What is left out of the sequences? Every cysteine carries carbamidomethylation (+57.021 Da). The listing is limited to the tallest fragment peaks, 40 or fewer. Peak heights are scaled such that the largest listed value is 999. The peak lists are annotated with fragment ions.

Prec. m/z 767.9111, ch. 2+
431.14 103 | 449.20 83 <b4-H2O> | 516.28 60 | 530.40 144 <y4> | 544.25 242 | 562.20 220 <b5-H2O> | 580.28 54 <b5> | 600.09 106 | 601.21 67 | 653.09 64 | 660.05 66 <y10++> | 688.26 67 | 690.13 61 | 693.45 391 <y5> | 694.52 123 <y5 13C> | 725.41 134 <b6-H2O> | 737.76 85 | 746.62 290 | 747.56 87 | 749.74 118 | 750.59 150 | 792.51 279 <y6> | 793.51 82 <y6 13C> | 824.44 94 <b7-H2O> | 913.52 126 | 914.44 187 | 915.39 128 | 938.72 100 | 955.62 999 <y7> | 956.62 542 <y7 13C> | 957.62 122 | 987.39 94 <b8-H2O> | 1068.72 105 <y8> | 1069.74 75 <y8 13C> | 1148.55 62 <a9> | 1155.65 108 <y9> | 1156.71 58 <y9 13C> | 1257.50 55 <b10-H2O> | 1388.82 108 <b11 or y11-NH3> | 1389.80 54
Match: ESYSIYVYK[+43.0058]VLK
Assignment confidence: 90%
Chemical formula: C73H111N15O21
Calculated mass: 1533.8079 Da
Cleavages seen: 7 of 11
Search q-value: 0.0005
Precursor neutral mass: 1533.808 Da
Stretches of unproven order: E1-S2, K9-K12

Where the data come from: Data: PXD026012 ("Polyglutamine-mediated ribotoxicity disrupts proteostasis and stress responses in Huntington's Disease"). Organisms in this study: Homo sapiens and Mus musculus. Recorded for this sample: method: CID, ion trap MS/MS peak list (MaxQuant). Digest: trypsin. Low-resolution MS/MS; allow 0.5 m/z on fragment masses.